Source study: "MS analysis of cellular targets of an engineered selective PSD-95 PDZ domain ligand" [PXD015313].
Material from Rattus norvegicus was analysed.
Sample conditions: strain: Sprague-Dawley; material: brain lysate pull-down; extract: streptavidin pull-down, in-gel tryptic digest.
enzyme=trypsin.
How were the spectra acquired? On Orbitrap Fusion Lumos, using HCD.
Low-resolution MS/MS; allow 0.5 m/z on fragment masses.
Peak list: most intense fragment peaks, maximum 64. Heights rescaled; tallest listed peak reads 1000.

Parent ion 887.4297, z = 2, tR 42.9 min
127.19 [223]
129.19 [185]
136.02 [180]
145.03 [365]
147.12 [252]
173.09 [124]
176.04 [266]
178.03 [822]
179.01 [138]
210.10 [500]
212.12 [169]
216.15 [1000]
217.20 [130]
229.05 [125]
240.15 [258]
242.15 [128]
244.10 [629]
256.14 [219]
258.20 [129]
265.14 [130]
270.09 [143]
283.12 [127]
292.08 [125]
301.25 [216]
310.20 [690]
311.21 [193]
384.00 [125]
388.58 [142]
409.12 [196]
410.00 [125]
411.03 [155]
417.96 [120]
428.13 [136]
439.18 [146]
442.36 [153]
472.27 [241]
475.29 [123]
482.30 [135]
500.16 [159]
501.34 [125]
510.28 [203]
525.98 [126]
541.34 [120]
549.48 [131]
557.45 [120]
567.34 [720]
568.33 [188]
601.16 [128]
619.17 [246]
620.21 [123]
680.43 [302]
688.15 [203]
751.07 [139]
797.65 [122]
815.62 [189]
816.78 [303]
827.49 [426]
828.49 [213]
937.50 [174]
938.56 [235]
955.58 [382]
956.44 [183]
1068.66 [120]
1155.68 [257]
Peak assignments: 147.12 y1 +K; 310.20 y2 +Y; 409.12 y3 +V; 510.28 y4 +T; 567.34 y5 +G; 680.43 y6 +L; 827.49 y7 +F; 955.58 y8 +Q; 1068.66 y9 +I; 1155.68 y10 +S; 173.09 b1 +[Carbamidomethyl]-D; 244.10 b2 +A; 301.25 b3 +G; 472.27 b5 +GN; 619.17 b6 +M[Oxidation]; 129.19 y1-H2O; 937.50 y8-H2O; 938.56 y8-NH3; 283.12 b3-H2O; 601.16 b6-H2O; 145.03 a1; 216.15 a2; 136.02 Imm-Y; 568.33 y5 M+1; 620.21 b6 M+1; 828.49 y7 M+1; 956.44 y8 M+1
Best match: [Carbamidomethyl]-DAGGNM[Oxidation]SIQFLGTVYK
Posterior probability: 80%
Alternative assignments: D[Carbamidomethyl]AGGNM[Oxidation]SIQFLGTVYK, 5%
From protein: Propionyl-CoA carboxylase alpha chain, mitochondrial (Pcca, P14882)
Protein's organism: Rattus norvegicus
Measured neutral mass: 1772.845 Da